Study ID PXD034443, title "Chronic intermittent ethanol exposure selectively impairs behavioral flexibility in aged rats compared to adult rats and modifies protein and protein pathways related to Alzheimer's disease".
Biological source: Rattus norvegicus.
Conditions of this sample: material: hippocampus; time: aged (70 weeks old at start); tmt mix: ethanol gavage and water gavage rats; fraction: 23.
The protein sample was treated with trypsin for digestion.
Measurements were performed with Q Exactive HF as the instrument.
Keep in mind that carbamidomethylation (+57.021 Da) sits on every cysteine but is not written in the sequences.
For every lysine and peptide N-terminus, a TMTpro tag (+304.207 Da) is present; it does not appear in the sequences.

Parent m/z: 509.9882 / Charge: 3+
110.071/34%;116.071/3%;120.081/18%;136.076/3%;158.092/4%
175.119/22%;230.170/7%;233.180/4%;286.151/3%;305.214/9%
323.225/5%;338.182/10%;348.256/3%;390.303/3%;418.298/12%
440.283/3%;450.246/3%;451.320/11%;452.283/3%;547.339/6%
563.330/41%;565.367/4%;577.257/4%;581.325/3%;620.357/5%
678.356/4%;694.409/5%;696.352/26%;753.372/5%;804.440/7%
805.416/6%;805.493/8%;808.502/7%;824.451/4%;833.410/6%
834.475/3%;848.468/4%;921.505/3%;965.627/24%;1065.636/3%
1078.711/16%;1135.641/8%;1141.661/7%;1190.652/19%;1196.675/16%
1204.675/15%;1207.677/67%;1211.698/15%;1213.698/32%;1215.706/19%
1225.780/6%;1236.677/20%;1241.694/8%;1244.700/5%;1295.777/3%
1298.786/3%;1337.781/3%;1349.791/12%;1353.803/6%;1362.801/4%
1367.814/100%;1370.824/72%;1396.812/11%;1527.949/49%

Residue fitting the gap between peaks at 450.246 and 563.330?
The interval measures 113.084 and matches leucine or isoleucine (L/I), residue mass 113.084.

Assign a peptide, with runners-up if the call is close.
LKDLFQR 0.99

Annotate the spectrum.
F immonium = 120.081; y1-NH3 = 158.092; y1 = 175.119; y2-NH3 = 286.151; cleaved tag = 305.214; a1 = 390.303; b1 = 418.298; y3 = 450.246; y4 = 563.330; y5 = 678.356; b3 = 965.627; b4 = 1078.711; b5 = 1225.780; parent = 1527.949

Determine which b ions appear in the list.
b1, b3, b4 and b5.

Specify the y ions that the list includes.
y1, y3, y4 and y5.

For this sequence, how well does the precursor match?
Computed m/z 509.9883, giving -0.1 ppm error.